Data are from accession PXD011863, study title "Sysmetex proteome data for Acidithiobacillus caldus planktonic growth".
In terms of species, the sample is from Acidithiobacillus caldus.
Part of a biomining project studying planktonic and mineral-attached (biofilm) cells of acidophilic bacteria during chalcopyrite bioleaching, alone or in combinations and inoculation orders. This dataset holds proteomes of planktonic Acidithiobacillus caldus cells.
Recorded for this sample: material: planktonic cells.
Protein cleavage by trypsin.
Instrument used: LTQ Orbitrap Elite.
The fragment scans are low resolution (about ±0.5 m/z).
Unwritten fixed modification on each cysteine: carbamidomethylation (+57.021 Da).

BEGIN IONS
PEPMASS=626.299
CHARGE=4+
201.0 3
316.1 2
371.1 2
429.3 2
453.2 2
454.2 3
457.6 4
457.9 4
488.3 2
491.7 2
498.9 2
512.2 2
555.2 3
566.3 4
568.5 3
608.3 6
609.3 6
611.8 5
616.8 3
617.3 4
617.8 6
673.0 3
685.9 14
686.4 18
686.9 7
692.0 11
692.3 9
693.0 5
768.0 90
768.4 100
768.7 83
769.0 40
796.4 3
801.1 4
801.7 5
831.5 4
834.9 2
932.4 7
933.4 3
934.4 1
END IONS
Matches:
#1 TVDLGERMDDIREHMWELEK, probable, 90%
Mods: none | Calculated mass: 2501.1679 Da | Bond coverage: 3 of 19 | Residues whose order the peaks leave open: T1-V2, D3-L4, G5-D10, I11-K20
Peak labels: {"201.0": "b2", "429.3": "b4", "685.9": "y10²⁺", "692.0": "y16³⁺", "768.4": "y18³⁺"}